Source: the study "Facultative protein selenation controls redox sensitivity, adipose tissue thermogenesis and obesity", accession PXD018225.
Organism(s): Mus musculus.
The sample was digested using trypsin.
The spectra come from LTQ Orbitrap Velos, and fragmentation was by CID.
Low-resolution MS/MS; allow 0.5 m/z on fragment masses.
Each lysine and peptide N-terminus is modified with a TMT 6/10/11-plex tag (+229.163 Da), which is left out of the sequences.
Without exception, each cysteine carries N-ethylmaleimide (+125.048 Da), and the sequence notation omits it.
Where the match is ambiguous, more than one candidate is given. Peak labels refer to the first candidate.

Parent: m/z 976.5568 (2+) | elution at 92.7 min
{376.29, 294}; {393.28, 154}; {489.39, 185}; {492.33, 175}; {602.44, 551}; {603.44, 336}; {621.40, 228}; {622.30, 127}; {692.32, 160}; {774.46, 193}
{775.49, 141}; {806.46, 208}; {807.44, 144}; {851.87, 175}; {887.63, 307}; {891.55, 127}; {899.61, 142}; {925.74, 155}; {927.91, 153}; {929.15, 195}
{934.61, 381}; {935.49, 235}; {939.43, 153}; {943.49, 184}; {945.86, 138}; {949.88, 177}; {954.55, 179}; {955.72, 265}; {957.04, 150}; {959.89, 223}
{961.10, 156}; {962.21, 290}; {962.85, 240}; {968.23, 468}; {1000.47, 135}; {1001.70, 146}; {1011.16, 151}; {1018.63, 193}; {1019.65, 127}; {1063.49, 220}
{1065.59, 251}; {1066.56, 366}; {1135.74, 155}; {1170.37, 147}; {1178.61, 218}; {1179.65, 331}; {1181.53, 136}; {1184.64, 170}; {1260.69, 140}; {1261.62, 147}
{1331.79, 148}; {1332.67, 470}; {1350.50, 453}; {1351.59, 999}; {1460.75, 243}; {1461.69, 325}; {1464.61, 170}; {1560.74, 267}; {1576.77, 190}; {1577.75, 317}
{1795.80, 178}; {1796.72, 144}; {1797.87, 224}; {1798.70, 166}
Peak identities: y1 at 376.29, b1 at 393.28, y2 at 489.39, b2 at 492.33, y3 at 602.44, b3 at 621.40, b4 at 692.32, y5 at 774.46, b5 at 806.46, y6 at 887.63, b6 at 934.61, b6 13C at 935.49, y7 at 1018.63, y7 13C at 1019.65, b7 at 1065.59, b8 at 1178.61, y9 at 1260.69, y10 at 1331.79, b10-H2O at 1332.67, b10 at 1350.50, y11 at 1460.75, b12 at 1576.77
Best candidate: YVEANQMLGDLIK [99%]
PTMs: only the fixed ones
Elemental formula: C82[13C]8H148N18[15N]2O25S
Theoretical neutral mass: 1951.0854 Da
Mass error: +7.0 ppm
Matched intensity: 37%
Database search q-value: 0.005
Peptide ends: one end was not made by the enzyme
Stretches of unproven order: G9-D10